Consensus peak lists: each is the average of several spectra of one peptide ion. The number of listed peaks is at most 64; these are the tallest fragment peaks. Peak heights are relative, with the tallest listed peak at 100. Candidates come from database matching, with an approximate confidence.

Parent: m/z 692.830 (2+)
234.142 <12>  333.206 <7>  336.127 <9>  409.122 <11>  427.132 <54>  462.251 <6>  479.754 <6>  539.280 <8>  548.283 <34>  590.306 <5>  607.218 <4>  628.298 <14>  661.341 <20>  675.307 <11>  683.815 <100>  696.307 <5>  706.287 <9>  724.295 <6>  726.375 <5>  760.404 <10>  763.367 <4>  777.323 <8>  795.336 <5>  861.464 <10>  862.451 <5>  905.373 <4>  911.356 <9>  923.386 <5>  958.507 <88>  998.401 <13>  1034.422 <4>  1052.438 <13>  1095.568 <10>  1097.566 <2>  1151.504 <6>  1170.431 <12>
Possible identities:
1. EC(+57.02)HPTVAQEVSK (very high)
Modified residues: carbamidomethylation on C2
Elemental formula: C57H93N17O21S
Calculated mass: 1383.6453 Da
Matched intensity: 87%
Bond coverage: 10 of 11
Fragment ions:
| m/z | ion |
|---|---|
| 234.142 | y(2) |
| 333.206 | y(3) |
| 409.122 | b(3)-H2O |
| 427.132 | b(3) |
| 462.251 | y(4) |
| 479.754 | y(9)(2+) |
| 539.280 | y(10)-H2O(2+) |
| 548.283 | y(10)(2+) |
| 590.306 | y(5) |
| 607.218 | b(5)-H2O |
| 628.298 | y(11)(2+) |
| 661.341 | y(6) |
| 683.815 | precursor-H2O(2+) |
| 696.307 | a(6) |
| 706.287 | b(6)-H2O |
| 724.295 | b(6) |
| 760.404 | y(7) |
| 777.323 | b(7)-H2O |
| 795.336 | b(7) |
| 861.464 | y(8) |
| 905.373 | b(8)-H2O |
| 923.386 | b(8) |
| 958.507 | y(9) |
| 1034.422 | b(9)-H2O |
| 1052.438 | b(9) |
| 1095.568 | y(10) |
| 1151.504 | b(10) |

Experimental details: Sample origin: Zea mays. Fragmentation | CID.